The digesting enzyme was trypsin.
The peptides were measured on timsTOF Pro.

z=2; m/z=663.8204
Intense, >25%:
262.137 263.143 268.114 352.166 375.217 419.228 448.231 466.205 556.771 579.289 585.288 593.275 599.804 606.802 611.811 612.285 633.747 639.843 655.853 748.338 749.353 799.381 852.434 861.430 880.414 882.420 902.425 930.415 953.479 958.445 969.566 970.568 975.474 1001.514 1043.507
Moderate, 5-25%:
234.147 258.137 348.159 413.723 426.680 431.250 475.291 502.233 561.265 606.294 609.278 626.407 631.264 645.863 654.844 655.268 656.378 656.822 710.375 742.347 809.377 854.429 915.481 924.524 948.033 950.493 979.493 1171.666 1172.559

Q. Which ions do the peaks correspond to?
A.
m/z 585.29: y5+
m/z 748.34: y6+
m/z 861.43: y7+
m/z 975.47: y8+
m/z 556.77: y9++
m/z 606.29: y10++
m/z 352.17: b3+
m/z 466.21: b4+
m/z 579.29: b5+
m/z 742.35: b6+
m/z 799.38: b7+
m/z 930.42: b8+
m/z 1043.51: b9+
m/z 958.45: y8-NH3+
m/z 902.43: a8+

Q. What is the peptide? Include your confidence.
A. DVHNLYGMLQH
Confidence in the match: confident
Next best: none found

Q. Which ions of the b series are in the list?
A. b3, b4, b5, b6, b7, b8 and b9.

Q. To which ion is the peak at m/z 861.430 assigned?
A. Ion: y7+. m/z: 861.430. Corresponds to the last 7 residues (LYGMLQH), charge 1+.

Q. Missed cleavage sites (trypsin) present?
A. The peptide contains none.